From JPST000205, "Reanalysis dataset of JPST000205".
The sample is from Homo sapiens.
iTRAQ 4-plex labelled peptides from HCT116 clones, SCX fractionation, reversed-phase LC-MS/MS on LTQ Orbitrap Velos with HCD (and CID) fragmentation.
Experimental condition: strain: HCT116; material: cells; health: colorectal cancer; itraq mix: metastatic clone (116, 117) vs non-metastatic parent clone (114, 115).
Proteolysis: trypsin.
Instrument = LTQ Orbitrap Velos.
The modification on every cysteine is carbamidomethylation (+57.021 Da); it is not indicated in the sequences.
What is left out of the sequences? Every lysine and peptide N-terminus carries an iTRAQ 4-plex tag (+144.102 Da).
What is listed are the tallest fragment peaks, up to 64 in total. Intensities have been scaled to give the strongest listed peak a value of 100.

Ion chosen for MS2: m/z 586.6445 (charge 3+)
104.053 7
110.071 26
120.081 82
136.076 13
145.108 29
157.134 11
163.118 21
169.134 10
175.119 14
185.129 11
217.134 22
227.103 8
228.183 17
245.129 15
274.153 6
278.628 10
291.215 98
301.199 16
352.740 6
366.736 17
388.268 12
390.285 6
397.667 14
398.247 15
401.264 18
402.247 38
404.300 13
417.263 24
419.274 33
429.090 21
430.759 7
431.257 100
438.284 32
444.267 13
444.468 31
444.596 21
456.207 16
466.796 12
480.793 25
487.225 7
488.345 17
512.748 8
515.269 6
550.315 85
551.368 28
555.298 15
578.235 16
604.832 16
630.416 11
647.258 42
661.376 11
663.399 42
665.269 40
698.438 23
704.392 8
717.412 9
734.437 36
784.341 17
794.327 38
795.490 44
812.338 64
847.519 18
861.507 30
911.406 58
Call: ESGCSFVLALMQK
Probability correct: 0.99
Molecular formula: C71[13C]6H128N18[15N]2O22S2; Explained intensity: 51%; Cleavages seen: 10 of 12; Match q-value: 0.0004
Peaks accounted for: y1 +K (291.215) | y2 +Q (419.274) | y3 +M (550.315) | y4 +L (663.399) | y5 +A (734.437) | y6 +L (847.519) | b1 +E (274.153) | b4 +SGC (578.235) | b5 +S (665.269) | b6 +F (812.338) | b7 +V (911.406) | y2-18 (401.264) | y2-17 (402.247) | y5-17 (717.412) | b5-18 (647.258) | b6-18 (794.327) | a6 (784.341) | internal LA-28 (157.134) | internal LA (185.129) | immonium M (104.053) | immonium F (120.081) | tag ion (145.108)